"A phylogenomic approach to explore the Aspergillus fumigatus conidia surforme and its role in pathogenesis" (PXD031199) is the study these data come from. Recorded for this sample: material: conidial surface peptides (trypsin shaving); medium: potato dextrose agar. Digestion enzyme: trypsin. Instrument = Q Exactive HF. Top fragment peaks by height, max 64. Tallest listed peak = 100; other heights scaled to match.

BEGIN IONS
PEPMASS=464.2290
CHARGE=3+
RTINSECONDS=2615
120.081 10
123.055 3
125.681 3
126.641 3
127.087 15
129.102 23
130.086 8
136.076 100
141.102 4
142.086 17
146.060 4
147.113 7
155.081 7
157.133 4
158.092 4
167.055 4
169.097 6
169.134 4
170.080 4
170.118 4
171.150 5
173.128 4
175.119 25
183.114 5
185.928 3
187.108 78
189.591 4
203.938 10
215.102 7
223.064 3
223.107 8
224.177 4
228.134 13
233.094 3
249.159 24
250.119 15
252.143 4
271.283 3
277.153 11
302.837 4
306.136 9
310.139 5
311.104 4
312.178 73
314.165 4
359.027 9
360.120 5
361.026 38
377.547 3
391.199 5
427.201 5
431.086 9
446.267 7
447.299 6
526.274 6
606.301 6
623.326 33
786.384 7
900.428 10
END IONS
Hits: {"DVYLNYPVDHR": "99%"}
Modified residues: none
Intensity explained: 57%
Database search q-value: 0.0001
Measured neutral mass: 1389.665 Da
Order taken from the database: D1-V2, Y3-L4
Annotation: 136.076 imm Y; 187.108 a2; 312.178 y2; 623.326 y5; 175.119 y1; 249.159 int. YL-CO; 228.134 int. LN; 277.153 int. YL; 900.428 y7; 215.102 b2; 786.384 y6; 606.301 y5-NH3; 526.274 y4; 427.201 y3; 391.199 int. YLN; 158.092 y1-NH3